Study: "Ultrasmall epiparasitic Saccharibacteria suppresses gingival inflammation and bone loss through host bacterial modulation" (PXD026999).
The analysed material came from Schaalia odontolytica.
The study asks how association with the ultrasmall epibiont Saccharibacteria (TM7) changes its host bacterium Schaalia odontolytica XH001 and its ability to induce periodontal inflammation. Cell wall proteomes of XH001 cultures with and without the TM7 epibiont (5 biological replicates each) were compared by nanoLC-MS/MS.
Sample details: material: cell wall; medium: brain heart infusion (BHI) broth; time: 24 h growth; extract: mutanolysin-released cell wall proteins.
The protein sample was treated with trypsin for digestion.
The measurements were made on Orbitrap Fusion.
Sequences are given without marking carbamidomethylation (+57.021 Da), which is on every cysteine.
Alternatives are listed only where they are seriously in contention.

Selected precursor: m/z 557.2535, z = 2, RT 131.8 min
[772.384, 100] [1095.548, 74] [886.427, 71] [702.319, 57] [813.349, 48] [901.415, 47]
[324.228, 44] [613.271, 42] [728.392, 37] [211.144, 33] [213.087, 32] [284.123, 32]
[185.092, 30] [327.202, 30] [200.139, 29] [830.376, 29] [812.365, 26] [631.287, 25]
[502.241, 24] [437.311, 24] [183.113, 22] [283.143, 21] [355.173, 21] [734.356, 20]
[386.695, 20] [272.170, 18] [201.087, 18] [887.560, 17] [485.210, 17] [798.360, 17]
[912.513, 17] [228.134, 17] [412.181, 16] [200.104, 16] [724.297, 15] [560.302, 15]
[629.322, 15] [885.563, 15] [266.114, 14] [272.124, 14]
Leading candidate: DPAQAEFHQA (prob. 99%)
Modifications: none
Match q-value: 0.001
Termini: one end was not made by the enzyme
Residues the ladder does not order: D1-P2, H8-A10
Peak labels: 185.092 (a2) | 200.104 (y2-H2O) | 201.087 (y2-NH3) | 213.087 (b2) | 266.114 (b3-H2O) | 284.123 (b3) | 355.173 (y3) | 412.181 (b4) | 485.210 (y4-NH3) | 502.241 (y4) | 613.271 (y5-H2O) | 631.287 (y5) | 702.319 (y6) | 812.365 (y7-H2O) | 813.349 (y7-NH3) | 830.376 (y7) | 901.415 (y8)